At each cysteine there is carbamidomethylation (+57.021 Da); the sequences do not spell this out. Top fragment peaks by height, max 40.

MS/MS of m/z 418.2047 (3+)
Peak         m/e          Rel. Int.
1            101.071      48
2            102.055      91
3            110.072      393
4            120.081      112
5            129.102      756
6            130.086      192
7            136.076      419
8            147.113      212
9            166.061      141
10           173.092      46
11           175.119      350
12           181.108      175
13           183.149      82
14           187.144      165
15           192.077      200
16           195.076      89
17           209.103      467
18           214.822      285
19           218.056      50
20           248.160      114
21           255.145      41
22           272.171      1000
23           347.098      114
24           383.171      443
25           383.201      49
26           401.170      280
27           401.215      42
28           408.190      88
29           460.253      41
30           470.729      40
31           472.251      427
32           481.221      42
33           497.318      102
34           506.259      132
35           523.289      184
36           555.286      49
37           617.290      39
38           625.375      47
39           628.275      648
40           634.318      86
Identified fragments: imm Q at 101.071; imm E at 102.055; imm Y at 136.076; y1 at 175.119; y2-NH3 at 255.145; y2 at 272.171; y3-H2O at 383.201; y3 at 401.215; y4 at 472.251; b4 at 506.259; y5-CH4SO at 555.286; b5-NH3 at 617.290; b5 at 634.318
Best match: KVYDQM(ox)AEPR
Confidence in the match: 99%
Not ruled out: none in contention
Theoretical neutral mass: 1251.5918 Da; Precursor error: +0.4 ppm; Order not shown by the fragments: K1-D4

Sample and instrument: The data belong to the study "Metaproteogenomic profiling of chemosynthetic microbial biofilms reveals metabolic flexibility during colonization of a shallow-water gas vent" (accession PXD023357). The digestion used trypsin.